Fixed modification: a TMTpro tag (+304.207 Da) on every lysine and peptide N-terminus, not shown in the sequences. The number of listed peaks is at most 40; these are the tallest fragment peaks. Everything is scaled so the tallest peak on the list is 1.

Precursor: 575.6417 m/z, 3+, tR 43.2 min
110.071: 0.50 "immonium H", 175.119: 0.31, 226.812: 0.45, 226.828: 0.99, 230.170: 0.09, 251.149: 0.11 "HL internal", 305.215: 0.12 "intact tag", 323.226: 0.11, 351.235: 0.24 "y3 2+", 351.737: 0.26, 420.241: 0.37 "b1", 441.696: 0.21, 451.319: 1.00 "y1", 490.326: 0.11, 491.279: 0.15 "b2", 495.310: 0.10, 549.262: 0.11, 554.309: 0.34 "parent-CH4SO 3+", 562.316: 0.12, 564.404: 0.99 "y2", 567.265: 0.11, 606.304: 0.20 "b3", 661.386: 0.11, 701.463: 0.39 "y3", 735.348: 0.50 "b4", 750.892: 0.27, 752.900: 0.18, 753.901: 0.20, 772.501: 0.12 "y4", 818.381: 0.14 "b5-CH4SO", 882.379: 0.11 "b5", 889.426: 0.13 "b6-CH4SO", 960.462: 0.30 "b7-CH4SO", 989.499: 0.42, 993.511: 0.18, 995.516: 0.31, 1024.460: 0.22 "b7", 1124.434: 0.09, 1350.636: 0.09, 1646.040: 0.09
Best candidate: N(deam)ADEM(ox)AAHLK (prob. 99%)
Mods: deamidation on N1 and oxidation on M5
Monoisotopic mass: 1723.9060 Da
Cleavages seen: 9 of 9
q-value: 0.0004
Measured neutral mass: 1723.903 Da

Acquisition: Enzyme: trypsin. The instrument used was Orbitrap Fusion Lumos.